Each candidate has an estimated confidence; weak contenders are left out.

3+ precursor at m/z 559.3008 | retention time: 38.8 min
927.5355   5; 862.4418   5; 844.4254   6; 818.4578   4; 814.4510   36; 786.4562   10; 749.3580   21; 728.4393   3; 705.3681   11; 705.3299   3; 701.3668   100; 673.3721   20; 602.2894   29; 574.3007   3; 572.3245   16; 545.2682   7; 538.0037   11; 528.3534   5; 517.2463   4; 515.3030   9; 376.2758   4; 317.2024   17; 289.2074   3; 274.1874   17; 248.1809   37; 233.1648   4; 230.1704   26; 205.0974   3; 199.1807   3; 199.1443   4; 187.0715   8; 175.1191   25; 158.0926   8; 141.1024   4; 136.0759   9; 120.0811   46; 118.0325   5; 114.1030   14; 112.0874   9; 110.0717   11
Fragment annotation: imm. R-17 112.0874 | imm. Y 136.0759 | y1-17 158.0926 | y1 175.1191 | cleaved tag 230.1704 | a1 317.2024 | a3 574.3007 | a4 673.3721 | b4 701.3668 | a5 786.4562 | b5 814.4510 | y7-18 844.4254 | y7 862.4418
Assignment: (+229.16)-DEQVIYLEANPR [55%]; alternatively (+229.16)-DEQVYILEANPR [20%]; alternatively none of these [25%]
The peaks leave doubt about the order of one residue pair.

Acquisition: The sample derives from Synechococcus elongatus PCC 7942 = FACHB-805. The sample: strain: PCC 7942. Digested with trypsin. Instrument: Q Exactive HF.